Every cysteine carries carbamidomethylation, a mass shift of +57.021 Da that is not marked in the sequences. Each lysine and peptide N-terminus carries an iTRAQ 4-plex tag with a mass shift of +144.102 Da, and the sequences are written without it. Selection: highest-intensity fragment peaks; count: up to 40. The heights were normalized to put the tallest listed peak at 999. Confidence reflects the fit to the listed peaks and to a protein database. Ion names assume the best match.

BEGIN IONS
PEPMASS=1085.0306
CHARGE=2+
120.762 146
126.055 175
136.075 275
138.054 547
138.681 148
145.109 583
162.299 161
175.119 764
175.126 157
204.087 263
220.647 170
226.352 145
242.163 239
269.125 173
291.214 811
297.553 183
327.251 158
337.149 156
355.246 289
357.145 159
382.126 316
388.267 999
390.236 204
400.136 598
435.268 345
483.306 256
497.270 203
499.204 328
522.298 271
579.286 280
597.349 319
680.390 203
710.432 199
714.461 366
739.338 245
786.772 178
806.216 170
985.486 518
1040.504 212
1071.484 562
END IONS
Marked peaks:
  291.214 y1 +K
  435.268 y3 +GS
  522.298 y4 +S
  1071.484 y8
  242.163 b1 +P
  355.246 b2 +I
  483.306 b3 +Q
  597.349 b4 +N
  710.432 b5 +I
  985.486 b7 +CD
  327.251 a2
  136.075 immonium Y
  145.109 intact tag
Peptide: PIQNICDLPEYCSGSK
How sure: firm
Chemical formula: C87[13C]6H149N23[15N]2O30S2; Calculated mass: 2168.0486 Da; Error: -0.9 ppm; Intensity explained: 39%; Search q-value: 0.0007; Source protein: Adam6 protein (Adam6a, Q32NZ3); Protein positions: 478-493; Taxon: Mus musculus; Measured neutral mass: 2168.047 Da

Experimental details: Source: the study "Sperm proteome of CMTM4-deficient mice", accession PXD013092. organism=Mus musculus. Conditions of this sample: material: sperm; itraq mix: Cmtm4 knockout and wild type. Enzymatic digestion was performed using trypsin. The mass spectrometer used for acquisition was Q Exactive.